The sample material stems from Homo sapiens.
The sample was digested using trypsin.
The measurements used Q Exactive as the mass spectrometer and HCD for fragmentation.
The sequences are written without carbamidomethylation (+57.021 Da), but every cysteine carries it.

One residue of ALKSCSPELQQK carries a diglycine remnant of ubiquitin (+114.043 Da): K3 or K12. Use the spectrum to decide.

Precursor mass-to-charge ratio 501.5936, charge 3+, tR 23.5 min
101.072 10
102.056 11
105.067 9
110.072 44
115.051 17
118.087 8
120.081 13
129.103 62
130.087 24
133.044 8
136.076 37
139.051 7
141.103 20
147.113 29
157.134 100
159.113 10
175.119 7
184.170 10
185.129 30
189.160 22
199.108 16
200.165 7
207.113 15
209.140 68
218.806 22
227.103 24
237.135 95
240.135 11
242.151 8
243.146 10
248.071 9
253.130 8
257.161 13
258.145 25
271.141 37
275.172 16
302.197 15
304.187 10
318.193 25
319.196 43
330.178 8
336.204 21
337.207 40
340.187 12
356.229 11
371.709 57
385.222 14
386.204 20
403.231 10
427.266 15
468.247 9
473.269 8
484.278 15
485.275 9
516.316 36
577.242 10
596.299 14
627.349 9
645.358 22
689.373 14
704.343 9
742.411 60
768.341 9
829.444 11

The assignment to K3 agrees with y6++ at 371.709, y4+ at 516.316 and y6+ at 742.411, while the assignment to K12 does not. With the modification at K3, the peptide reads ALK(+114.04)SCSPELQQK.

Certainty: firm
Interpreted peaks:
* 101.07 = immonium Q
* 102.06 = immonium E
* 129.10 = y1-H2O+
* 130.09 = y1-NH3+
* 133.04 = immonium C(cam)
* 147.11 = y1+
* 157.13 = a2+
* 185.13 = b2+
* 257.16 = y2-H2O+
* 258.15 = y2-NH3+
* 275.17 = y2+
* 340.19 = int. PEL
* 371.71 = y6++
* 385.22 = y3-H2O+
* 386.20 = y3-NH3+
* 403.23 = y3+
* 427.27 = b3+
* 468.25 = int. PELQ
* 516.32 = y4+
* 577.24 = int. K(+114.04)SCS
* 627.35 = y5-H2O+
* 645.36 = y5+
* 742.41 = y6+
* 829.44 = y7+